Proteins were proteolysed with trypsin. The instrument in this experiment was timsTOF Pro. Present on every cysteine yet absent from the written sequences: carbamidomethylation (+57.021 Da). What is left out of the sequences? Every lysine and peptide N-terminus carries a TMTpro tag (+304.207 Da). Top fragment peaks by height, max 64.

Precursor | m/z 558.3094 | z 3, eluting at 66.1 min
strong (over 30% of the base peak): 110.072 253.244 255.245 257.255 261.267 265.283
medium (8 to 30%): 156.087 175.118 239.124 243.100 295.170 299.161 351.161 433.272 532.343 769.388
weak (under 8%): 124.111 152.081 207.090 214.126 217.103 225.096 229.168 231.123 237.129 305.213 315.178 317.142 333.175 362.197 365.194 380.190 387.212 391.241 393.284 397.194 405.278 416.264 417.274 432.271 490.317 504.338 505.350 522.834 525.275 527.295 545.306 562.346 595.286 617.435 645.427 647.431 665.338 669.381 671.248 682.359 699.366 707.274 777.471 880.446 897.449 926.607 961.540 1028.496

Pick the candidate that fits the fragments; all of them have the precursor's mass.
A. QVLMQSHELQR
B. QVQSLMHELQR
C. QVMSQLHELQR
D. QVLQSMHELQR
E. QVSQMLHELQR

A, peptide QVLMQSHELQR.

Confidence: firm, 99%
Peak identities:
175.118  y(1)+
416.264  y(3)+
545.306  y(4)+
682.359  y(5)+
769.388  y(6)+
897.449  y(7)+
1028.496  y(8)+
433.272  b(1)+
532.343  b(2)+
645.427  b(3)+
527.295  y(4)-H2O+
665.338  y(5)-NH3+
333.175  y(5)-NH3++
405.278  a(1)+
504.338  a(2)+
617.435  a(3)+
380.190  internal HEL
110.072  imm. H
305.213  intact tag